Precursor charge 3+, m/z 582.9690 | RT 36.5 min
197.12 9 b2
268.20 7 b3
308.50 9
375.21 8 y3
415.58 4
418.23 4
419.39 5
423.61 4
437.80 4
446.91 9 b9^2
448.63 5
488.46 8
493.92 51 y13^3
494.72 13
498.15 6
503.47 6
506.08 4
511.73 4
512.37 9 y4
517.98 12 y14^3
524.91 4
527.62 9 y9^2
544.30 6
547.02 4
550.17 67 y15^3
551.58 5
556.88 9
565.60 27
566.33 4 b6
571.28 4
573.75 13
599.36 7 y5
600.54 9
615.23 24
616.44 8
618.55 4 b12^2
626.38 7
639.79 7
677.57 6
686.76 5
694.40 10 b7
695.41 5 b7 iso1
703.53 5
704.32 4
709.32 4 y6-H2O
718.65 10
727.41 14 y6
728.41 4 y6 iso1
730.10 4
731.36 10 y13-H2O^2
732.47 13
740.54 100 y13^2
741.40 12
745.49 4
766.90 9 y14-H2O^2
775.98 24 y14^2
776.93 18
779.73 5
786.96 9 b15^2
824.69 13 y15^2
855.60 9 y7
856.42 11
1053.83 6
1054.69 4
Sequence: VPAPNSQPTQQSHSIR
Confidence: 99%
Modifications: none; Formula: C73H119N25O25; Monoisotopic mass: 1745.8809 Da; Precursor mass error: +2.4 ppm; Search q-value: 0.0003

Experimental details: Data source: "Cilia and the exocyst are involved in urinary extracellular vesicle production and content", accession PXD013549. Sample species: Canis lupus familiaris. Experimental condition: strain: MDCK; material: extracellular vesicles from conditioned medium; medium: MEM with 5% exosome-depleted FBS; extract: ultracentrifugation pellet, tryptic digest. Enzyme: trypsin. Source instrument: LTQ Orbitrap Elite. Expect fragment mass errors of up to 0.5 m/z.